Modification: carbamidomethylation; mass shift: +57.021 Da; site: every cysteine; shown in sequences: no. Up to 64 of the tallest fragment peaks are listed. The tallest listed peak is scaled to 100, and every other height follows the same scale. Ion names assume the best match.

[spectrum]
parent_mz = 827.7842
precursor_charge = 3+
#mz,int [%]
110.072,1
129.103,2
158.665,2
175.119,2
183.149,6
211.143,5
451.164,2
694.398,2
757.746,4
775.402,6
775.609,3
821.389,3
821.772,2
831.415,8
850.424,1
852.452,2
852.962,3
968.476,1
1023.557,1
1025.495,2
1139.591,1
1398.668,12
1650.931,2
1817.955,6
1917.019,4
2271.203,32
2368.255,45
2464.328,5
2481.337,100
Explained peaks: y1 +R = 175.119, y8 = 831.415, y9 +H = 968.476, y10 +G = 1025.495, y18(2+) = 852.452, y19 +N = 1817.955, y20 +V = 1917.019, y23 +PEK = 2271.203, y24 +P = 2368.255, b2 +LP = 211.143, b17 = 1650.931, a2 = 183.149, precursor = 2481.337, imm. H = 110.072
Rank 1: LPPEKVNPLGGAVALGHPLGCTGAR - very likely
Mods: only the fixed ones
Chemical formula: C109H181N33O31S
Theoretical neutral mass: 2480.3322 Da
Mass error: -0.6 ppm
Explained intensity: 81%
Bond coverage: 9 of 24
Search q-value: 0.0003
Protein match: 3-ketoacyl-CoA thiolase, peroxisomal (ACAA1, P09110)
Species: Homo sapiens
Measured neutral mass: 2480.331 Da
Order not shown by the fragments: P3-K5, P8-L15, P18-A24

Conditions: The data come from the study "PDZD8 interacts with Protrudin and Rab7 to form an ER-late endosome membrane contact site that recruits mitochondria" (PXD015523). Sample origin: Homo sapiens. Recorded for this sample: strain: HCT116; material: cells; treatment: DSP crosslinking; extract: immunoprecipitation, on-bead tryptic digest. Protease: trypsin. Note that the instrument was Q Exactive Plus. The software merged each recognised isotope cluster into one peak at charge 1.